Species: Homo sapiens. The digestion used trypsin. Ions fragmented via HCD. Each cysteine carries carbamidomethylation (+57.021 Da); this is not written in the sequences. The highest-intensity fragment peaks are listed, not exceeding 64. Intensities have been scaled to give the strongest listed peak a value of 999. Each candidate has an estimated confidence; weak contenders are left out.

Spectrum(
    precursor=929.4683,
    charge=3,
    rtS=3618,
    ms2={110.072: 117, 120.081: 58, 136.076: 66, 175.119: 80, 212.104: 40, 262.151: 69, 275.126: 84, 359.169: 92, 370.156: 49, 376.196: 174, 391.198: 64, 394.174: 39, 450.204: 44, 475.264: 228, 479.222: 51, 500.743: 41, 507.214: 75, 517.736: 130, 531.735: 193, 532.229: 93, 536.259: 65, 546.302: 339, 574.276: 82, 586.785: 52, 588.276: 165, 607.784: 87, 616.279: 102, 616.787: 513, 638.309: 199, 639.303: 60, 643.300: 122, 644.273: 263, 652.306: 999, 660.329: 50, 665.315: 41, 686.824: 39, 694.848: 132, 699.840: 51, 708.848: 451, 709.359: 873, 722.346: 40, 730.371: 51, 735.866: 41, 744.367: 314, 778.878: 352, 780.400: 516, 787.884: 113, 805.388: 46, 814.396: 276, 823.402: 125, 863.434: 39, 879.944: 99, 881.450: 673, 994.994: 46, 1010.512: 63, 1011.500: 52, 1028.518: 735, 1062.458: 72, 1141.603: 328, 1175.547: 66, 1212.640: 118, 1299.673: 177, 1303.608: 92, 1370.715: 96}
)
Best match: MTHHHPTGYLGALASALFTAYAVNSR (prob. 99%)
Mods: none
Error: +2.6 ppm
Share of listed intensity explained: 89%
Taxon: Homo sapiens
Neutral mass: 2785.383 Da
Peak annotations:
- 110.072: imm. H
- 120.081: imm. F
- 136.076: imm. Y
- 175.119: y1
- 262.151: y2
- 275.126: internal HH
- 359.169: y3-NH3
- 370.156: b3
- 376.196: y3
- 391.198: internal GYLG
- 450.204: b8++
- 475.264: y4
- 479.222: a4
- 507.214: b4
- 531.735: b9++
- 546.302: y5
- 588.276: b10++
- 607.784: b11-H2O++
- 616.279: a5
- 616.787: b11++
- 643.300: b12-H2O++
- 644.273: b5
- 652.306: b12++
- 699.840: b13-H2O++
- 708.848: b13++
- 709.359: y6
- 744.367: b14++
- 778.878: b15-H2O++
- 780.400: y7
- 787.884: b15++
- 814.396: b16-H2O++
- 823.402: b16++
- 863.434: y8-H2O
- 879.944: b17++
- 881.450: y8
- 994.994: b19-H2O++
- 1010.512: y9-H2O
- 1011.500: y9-NH3
- 1028.518: y9
- 1062.458: b9
- 1141.603: y10
- 1175.547: b10
- 1212.640: y11
- 1299.673: y12
- 1303.608: b12
- 1370.715: y13